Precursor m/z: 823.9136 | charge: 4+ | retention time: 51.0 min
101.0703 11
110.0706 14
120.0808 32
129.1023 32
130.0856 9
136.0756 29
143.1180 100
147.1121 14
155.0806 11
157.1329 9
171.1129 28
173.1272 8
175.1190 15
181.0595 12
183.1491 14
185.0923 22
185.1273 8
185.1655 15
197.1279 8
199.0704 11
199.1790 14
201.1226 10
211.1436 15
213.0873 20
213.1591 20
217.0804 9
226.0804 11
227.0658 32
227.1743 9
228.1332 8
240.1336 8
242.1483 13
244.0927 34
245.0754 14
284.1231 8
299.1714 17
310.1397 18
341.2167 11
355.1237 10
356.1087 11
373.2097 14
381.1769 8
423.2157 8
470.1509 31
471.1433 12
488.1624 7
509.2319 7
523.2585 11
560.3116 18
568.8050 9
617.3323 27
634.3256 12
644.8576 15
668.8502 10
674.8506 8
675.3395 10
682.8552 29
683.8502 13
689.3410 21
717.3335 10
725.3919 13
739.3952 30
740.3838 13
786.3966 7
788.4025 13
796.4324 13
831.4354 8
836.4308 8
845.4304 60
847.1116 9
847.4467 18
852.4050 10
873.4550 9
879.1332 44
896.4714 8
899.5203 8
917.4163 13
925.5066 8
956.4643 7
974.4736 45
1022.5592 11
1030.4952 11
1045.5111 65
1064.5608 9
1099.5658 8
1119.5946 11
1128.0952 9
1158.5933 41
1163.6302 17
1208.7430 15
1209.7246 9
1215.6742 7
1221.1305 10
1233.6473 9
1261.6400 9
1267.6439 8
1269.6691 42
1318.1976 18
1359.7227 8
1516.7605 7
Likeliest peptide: GIQDEDPPDAQLLRLDNMLLAEGVC[+57.0215]RPEK
Estimated probability: 99%
PTMs: carbamidomethylation on C25 | Theoretical neutral mass: 3291.6228 Da | Error: +0.8 ppm | Intensity explained: 44% | Bonds covered: 18 of 28 | Observed mass: 3291.625 Da
Fragment ions: [(143.1180, "a2"), (1045.5111, "y9"), (845.4304, "y7"), (974.4736, "y8"), (879.1332, "y23^3+"), (1269.6691, "y22^2+"), (1158.5933, "y10"), (129.1023, "y1-H2O"), (171.1129, "b2"), (689.3410, "y5"), (1318.1976, "y23^2+"), (310.1397, "int. DPP"), (299.1714, "b3"), (1163.6302, "y20^2+"), (373.2097, "y3"), (147.1121, "y1"), (788.4025, "y6"), (634.3256, "y16^3+"), (1119.5946, "y19-NH3^2+"), (101.0703, "imm Q"), (523.2585, "y9^2+"), (1221.1305, "y21^2+"), (1128.0952, "y19^2+"), (130.0856, "y1-NH3"), (423.2157, "y7^2+"), (381.1769, "int. PPDA"), (831.4354, "b15^2+"), (284.1231, "int. PDA"), (488.1624, "int. QDED"), (1516.7605, "y13"), (509.2319, "int. PPDAQ"), (956.4643, "y8-H2O")]

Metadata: The peptide ions were fragmented by HCD. The peptides are synthetic standards.